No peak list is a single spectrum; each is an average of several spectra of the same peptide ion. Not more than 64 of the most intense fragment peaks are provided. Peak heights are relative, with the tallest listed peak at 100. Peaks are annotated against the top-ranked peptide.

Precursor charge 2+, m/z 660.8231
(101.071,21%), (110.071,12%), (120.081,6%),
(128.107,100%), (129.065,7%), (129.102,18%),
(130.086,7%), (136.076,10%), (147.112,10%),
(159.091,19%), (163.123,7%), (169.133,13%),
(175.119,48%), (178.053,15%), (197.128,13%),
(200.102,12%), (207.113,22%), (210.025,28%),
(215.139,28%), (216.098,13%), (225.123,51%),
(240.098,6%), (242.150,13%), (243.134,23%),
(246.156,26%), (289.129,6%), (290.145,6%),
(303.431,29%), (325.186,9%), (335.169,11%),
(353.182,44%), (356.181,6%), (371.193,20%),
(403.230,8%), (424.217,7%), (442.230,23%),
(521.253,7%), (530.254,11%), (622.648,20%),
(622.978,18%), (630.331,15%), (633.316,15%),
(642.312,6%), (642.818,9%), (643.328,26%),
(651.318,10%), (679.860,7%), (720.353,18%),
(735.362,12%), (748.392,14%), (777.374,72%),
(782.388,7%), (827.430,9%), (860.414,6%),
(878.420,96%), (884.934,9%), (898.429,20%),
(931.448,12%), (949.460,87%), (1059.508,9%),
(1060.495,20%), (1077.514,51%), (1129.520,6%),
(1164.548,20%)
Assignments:
- y8+, 878.420
- y9+, 949.460
- y7+, 777.374
- y10+, 1077.514
- y1+, 175.119
- immonium Q, 101.071
- y10-NH3+, 1060.495
- y11+, 1164.548
- a1+, 129.102
- y6+, 720.353
- y5+, 633.316
- y9-H2O+, 931.448
- y10-H2O++, 530.254
- y10-H2O+, 1059.508
- y3+, 403.230
- y8-H2O+, 860.414
- y2+, 290.145
Rank 1: (+43.01)-ISQATGSTEIDR
P(correct): 99%
Calculated mass: 1319.6317 Da; Explained intensity: 39%; Cleavages seen: 10 of 11; Organism: Escherichia coli; Order not fixed by the main ion series: T8-E9

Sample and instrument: In terms of species, the sample is from Escherichia coli. Ion dissociation was performed by HCD.